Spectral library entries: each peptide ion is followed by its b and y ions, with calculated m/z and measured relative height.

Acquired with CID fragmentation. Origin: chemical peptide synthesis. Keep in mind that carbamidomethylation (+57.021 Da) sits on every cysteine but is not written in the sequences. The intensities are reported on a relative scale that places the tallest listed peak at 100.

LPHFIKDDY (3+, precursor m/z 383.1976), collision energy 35
<937.441, 1> [y7]
<800.383, 2> [y6]
<736.450, 1> [b6]
<653.314, 1> [y5]
<608.355, 1> [b5]
<540.230, 3> [y4]
<517.751, 100> [y8²⁺]
<495.271, 2> [b4]
<483.756, 7> [b8²⁺]
<469.224, 2> [y7²⁺]
<426.242, 1> [b7²⁺]
<412.135, 1> [y3]
<400.695, 3> [y6²⁺]
<348.203, 4> [b3]
<327.161, 1> [y5²⁺]
<304.681, 1> [b5²⁺]
<297.108, 1> [y2]
<248.139, 1> [b4²⁺]
<211.144, 1> [b2]
<182.081, 4> [y1]
<174.605, 1> [b3²⁺]

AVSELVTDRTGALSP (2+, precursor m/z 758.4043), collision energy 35
<1400.738, 8> [b14]
<1345.696, 1> [y13]
<1313.706, 30> [b13]
<1258.664, 1> [y12]
<1200.622, 7> [b12]
<1129.621, 4> [y11]
<1129.585, 4> [b11]
<1072.563, 5> [b10]
<1016.537, 2> [y10]
<971.516, 6> [b9]
<917.469, 5> [y9]
<816.421, 3> [y8]
<815.415, 2> [b8]
<722.886, 1> [y14²⁺]
<701.394, 100> [y7]
<700.873, 68> [b14²⁺]
<673.352, 1> [y13²⁺]
<657.357, 29> [b13²⁺]
<600.815, 7> [b12²⁺]
<599.340, 5> [b6]
<565.314, 1> [y11²⁺]
<565.296, 1> [b11²⁺]
<545.293, 2> [y6]
<500.271, 2> [b5]
<486.261, 1> [b9²⁺]
<459.238, 1> [y9²⁺]
<444.245, 2> [y5]
<387.224, 1> [y4]
<387.187, 1> [b4]
<351.201, 1> [y7²⁺]
<316.187, 1> [y3]
<258.145, 1> [b3]

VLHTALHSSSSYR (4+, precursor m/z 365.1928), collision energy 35
<823.369, 1> [y7]
<772.446, 1> [b7]
<686.310, 1> [y6]
<635.388, 1> [b6]
<623.302, 1> [y11²⁺]
<599.278, 2> [y5]
<560.791, 1> [b11²⁺]
<554.773, 3> [y10²⁺]
<522.303, 1> [b5]
<517.275, 6> [b10²⁺]
<512.246, 9> [y4]
<504.249, 2> [y9²⁺]
<473.759, 3> [b9²⁺]
<468.730, 5> [y8²⁺]
<453.565, 100> [y12³⁺]
<451.266, 2> [b4]
<430.243, 2> [b8²⁺]
<428.551, 1> [b12³⁺]
<425.214, 7> [y3]
<415.871, 10> [y11³⁺]
<412.188, 1> [y7²⁺]
<386.727, 4> [b7²⁺]
<374.196, 1> [b11³⁺]
<370.184, 1> [y10³⁺]
<350.219, 5> [b3]
<345.186, 2> [b10³⁺]
<343.659, 4> [y6²⁺]
<338.182, 14> [y2]
<318.197, 1> [b6²⁺]
<316.175, 7> [b9³⁺]
<312.823, 1> [y8³⁺]
<300.143, 1> [y5²⁺]
<287.164, 2> [b8³⁺]
<275.128, 1> [y7³⁺]
<261.655, 1> [b5²⁺]
<258.154, 1> [b7³⁺]
<256.627, 1> [y4²⁺]
<226.137, 1> [b4²⁺]
<213.160, 3> [b2]
<213.111, 3> [y3²⁺]
<175.119, 3> [y1]
<169.595, 1> [y2²⁺]

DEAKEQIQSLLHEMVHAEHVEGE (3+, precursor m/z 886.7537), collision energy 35
<1959.959, 1> [b17]
<1888.922, 1> [b16]
<1844.860, 1> [y16]
<1751.863, 1> [b15]
<1716.801, 1> [y15]
<1652.795, 1> [b14]
<1629.769, 1> [y14]
<1521.754, 1> [b13]
<1516.685, 5> [y13]
<1403.601, 17> [y12]
<1392.712, 3> [b12]
<1266.542, 19> [y11]
<1255.653, 15> [b11]
<1227.589, 8> [b21²⁺]
<1207.592, 18> [y21²⁺]
<1172.073, 23> [y20²⁺]
<1163.068, 64> [b20²⁺]
<1142.569, 13> [b10]
<1137.499, 27> [y10]
<1113.534, 67> [b19²⁺]
<1108.026, 92> [y19²⁺]
<1045.005, 100> [b18²⁺]
<1043.505, 38> [y18²⁺]
<1029.485, 4> [b9]
<1006.459, 32> [y9]
<980.483, 35> [b17²⁺]
<979.475, 34> [y17²⁺]
<944.965, 50> [b16²⁺]
<942.453, 10> [b8]
<922.933, 14> [y16²⁺]
<907.390, 33> [y8]
<876.435, 10> [b15²⁺]
<858.904, 42> [y15²⁺]
<826.901, 23> [b14²⁺]
<815.388, 10> [y14²⁺]
<814.394, 17> [b7]
<770.332, 41> [y7]
<761.381, 34> [b13²⁺]
<758.846, 11> [y13²⁺]
<702.304, 33> [y12²⁺]
<701.310, 11> [b6]
<699.294, 16> [y6]
<696.859, 17> [b12²⁺]
<633.775, 7> [y11²⁺]
<628.330, 6> [b11²⁺]
<573.251, 12> [b5]
<570.252, 24> [y5]
<569.253, 3> [y10²⁺]
<515.246, 3> [b9²⁺]
<454.199, 2> [y8²⁺]
<444.209, 4> [b4]
<433.193, 6> [y4]
<351.159, 1> [b6²⁺]
<350.151, 1> [y6²⁺]
<334.124, 3> [y3]
<316.114, 8> [b3]
<287.129, 1> [b5²⁺]